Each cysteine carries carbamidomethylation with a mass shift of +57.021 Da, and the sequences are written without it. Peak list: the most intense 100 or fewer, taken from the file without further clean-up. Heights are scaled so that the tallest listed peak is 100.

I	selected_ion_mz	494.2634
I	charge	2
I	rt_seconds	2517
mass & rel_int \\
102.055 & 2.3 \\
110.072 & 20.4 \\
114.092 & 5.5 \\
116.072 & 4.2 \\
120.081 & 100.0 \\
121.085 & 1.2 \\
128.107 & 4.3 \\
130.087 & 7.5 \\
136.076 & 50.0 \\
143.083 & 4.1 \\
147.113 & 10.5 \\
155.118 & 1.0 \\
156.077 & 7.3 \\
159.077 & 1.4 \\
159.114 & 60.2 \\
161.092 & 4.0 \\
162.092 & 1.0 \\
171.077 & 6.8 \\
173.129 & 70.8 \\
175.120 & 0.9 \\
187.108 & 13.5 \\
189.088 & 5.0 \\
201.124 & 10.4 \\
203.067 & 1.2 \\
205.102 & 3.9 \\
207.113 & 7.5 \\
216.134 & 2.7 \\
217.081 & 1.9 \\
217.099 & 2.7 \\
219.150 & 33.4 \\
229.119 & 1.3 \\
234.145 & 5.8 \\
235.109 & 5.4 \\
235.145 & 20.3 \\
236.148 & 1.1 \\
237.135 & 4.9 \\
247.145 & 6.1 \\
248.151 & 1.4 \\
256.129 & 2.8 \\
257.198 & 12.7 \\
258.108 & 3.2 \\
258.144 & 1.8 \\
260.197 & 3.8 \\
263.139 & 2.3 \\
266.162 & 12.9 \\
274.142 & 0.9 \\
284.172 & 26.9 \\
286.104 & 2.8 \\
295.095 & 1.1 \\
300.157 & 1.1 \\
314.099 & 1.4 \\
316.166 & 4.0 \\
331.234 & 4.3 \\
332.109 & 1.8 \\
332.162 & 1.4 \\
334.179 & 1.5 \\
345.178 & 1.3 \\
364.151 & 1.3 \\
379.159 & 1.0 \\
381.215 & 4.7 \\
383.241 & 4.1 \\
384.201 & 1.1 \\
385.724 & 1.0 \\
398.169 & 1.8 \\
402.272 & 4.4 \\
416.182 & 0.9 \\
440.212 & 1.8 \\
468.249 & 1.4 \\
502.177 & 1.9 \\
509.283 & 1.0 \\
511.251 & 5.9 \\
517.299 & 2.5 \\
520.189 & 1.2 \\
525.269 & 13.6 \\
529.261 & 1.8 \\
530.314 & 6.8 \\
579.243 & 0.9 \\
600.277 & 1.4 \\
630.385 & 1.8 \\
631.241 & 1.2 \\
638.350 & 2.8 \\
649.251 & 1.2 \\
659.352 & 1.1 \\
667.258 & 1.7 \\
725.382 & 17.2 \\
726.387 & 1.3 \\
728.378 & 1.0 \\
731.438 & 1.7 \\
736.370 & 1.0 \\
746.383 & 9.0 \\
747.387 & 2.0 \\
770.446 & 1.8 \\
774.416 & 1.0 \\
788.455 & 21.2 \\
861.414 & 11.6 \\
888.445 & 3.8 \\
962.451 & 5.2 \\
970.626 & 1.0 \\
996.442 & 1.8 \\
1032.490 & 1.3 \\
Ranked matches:
1. VYSIGSFSK: very high, 99%
Monoisotopic mass: 986.5073 Da | Precursor error: +5.0 ppm | Cleavages seen: 8 of 8 | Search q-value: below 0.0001 | Protein: Alanine--tRNA ligase (alaS, A0A0B7GYM9) | Protein positions: 554-562 | Observed mass: 986.512 Da | Stretches of unproven order: none
Identified fragments: 120.081 [F immonium]; 136.076 [Y immonium]; 235.145 [a(2)]; 725.382 [y(7)]; 525.269 [y(5)]; 147.113 [y(1)]; 130.087 [y(1)-NH3]; 234.145 [y(2)]; 381.215 [y(3)]; 888.445 [y(8)]; 638.350 [y(6)]; 216.134 [y(2)-H2O]; 263.139 [b(2)]; 332.162 [b(3)-H2O]; 468.249 [y(4)]; 345.178 [internal SIGS]; 726.387 [y(7) iso1]; 121.085 [F immonium iso1]; 236.148 [a(2) iso1]; 736.370 [b(7)-H2O]; 379.159 [internal GSFS]
Likely interfering peptide: SIGTIDAALK, charge 2, m/z 494.79; its peaks: 201.124 [b(2)]; 258.144 [b(3)]; 260.197 [y(2)]; 331.234 [y(3)]; 402.272 [y(4)]; 517.299 [y(5)]; 630.385 [y(6)]; 788.455 [y(8)]

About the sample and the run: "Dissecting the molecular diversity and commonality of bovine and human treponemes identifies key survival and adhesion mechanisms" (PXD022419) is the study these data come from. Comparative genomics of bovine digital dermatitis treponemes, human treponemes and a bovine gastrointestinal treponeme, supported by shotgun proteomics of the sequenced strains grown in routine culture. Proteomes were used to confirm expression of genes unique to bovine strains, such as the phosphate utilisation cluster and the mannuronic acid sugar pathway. Sample details: material: cell pellet. enzyme=trypsin. The instrument in this experiment was Q Exactive.